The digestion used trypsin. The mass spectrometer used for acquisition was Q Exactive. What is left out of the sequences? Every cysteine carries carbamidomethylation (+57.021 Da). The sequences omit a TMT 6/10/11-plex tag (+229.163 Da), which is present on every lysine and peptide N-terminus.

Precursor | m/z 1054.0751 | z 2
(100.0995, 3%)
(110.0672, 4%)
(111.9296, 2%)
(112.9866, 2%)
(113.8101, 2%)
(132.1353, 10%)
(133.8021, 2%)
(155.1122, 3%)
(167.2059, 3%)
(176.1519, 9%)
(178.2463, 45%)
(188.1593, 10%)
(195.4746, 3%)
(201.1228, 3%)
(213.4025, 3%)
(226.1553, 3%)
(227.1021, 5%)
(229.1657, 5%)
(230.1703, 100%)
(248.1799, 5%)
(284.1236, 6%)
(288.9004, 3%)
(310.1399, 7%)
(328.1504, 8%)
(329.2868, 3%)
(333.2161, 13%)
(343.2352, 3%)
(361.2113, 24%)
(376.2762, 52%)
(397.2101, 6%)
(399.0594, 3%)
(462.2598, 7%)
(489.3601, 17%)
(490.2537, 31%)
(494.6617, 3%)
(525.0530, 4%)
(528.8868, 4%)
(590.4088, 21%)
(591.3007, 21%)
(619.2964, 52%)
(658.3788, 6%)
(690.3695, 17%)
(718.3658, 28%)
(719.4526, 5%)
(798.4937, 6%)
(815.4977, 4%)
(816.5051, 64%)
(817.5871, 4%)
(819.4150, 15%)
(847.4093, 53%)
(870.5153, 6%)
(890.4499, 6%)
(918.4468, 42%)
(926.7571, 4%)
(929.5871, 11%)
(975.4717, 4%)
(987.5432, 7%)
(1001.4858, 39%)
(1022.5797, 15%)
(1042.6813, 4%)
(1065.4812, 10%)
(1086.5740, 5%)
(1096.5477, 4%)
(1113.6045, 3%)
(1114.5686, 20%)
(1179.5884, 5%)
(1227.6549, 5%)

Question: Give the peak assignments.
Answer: 376.28 [y1]; 489.36 [y2]; 590.41 [y3]; 719.45 [y4]; 816.51 [y5]; 929.59 [y6]; 1042.68 [y7]; 361.21 [b1]; 490.25 [b2]; 619.30 [b3]; 718.37 [b4]; 847.41 [b5]; 918.45 [b6]; 1065.48 [b7]; 798.49 [y5-H2O]; 1001.49 [b7-CH4SO]; 1114.57 [b8-CH4SO]; 1227.65 [b9-CH4SO]; 333.22 [a1]; 462.26 [a2]; 591.30 [a3]; 690.37 [a4]; 819.42 [a5]; 890.45 [a6]; 227.10 [internal PE]; 310.14 [internal PET-H2O]; 328.15 [internal PET]; 230.17 [tag ion]

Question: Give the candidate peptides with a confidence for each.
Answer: MEEVEAM[Oxidation]LLPETLK (99%)

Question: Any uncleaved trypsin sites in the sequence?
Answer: Zero.

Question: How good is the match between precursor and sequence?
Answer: Referenced to the computed m/z of 1054.0752, the error is -0.1 ppm.

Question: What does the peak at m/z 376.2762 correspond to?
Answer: m/z 376.2762 corresponds to y1, i.e. the last residue (K), charge 1+.

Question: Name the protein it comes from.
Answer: Alpha-1-antichymotrypsin (SERPINA3, P01011), residues 284 to 297.